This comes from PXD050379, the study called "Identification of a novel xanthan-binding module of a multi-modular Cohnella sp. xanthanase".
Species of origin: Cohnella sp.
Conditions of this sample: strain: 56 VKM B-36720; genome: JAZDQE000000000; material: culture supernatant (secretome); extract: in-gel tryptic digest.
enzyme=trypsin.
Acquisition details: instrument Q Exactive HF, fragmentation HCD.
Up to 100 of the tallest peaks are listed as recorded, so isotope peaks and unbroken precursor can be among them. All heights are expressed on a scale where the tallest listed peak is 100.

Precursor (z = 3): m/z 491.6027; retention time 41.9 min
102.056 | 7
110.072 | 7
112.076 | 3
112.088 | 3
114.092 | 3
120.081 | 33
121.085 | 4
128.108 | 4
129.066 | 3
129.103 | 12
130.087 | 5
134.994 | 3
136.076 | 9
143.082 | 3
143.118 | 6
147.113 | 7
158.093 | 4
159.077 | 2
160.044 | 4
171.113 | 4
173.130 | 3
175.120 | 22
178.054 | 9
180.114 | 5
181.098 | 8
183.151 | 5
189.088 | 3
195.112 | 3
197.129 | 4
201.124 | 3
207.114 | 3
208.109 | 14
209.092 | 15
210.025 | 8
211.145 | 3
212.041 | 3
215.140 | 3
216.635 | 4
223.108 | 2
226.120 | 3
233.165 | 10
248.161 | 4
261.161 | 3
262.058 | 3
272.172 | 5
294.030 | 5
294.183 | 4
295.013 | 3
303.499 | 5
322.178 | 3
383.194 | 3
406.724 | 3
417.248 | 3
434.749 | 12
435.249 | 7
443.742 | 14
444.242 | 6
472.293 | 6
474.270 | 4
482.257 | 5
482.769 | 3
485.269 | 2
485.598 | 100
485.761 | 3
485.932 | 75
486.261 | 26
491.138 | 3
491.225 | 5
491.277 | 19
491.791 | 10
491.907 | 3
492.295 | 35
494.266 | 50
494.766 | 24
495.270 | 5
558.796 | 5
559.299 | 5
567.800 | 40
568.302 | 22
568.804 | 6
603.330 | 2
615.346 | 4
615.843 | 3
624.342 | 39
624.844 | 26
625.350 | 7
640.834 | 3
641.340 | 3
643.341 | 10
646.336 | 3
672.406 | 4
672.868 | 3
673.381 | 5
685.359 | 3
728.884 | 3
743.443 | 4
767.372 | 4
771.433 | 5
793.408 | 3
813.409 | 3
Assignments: 485.598 [parent-H2O+++] | 485.932 [parent-H2O+++ isotope] | 494.266 [y8++] | 567.800 [y9++] | 624.342 [y10++] | 120.081 [imm F] | 624.844 [y10++ isotope] | 494.766 [y8++ isotope] | 175.120 [y1+] | 568.302 [y9++ isotope] | 209.092 [b2-NH3+] | 443.742 [y7++] | 208.109 [b2-H2O+] | 643.341 [y5+] | 233.165 [int. LF-CO] | 625.350 [y10++ 2nd isotope] | 102.056 [imm E] | 444.242 [y7++ isotope] | 568.804 [y9++ 2nd isotope] | 495.270 [y8++ 2nd isotope] | 558.796 [y9-H2O++] | 559.299 [y9-H2O++ isotope] | 183.151 [int. PL-CO] | 158.093 [y1-NH3+] | 121.085 [imm F isotope] | 261.161 [int. LF] | 641.340 [b11-H2O++ isotope] | 189.088 [int. TS] | 672.868 [y11++] | 322.178 [y5++] | 406.724 [b7-H2O++] | 640.834 [b11-H2O++] | 226.120 [b2+] | 211.145 [int. PL] | 417.248 [y3+] | 112.088 [imm R-NH3]
Candidate: QPLFTSRPELER
Certainty: very high, 99%
Mods: none
Chemical formula: C65H105N19O20
Calculated monoisotopic mass: 1471.7783 Da
Intensity explained: 62%
Bonds covered: 8 of 11
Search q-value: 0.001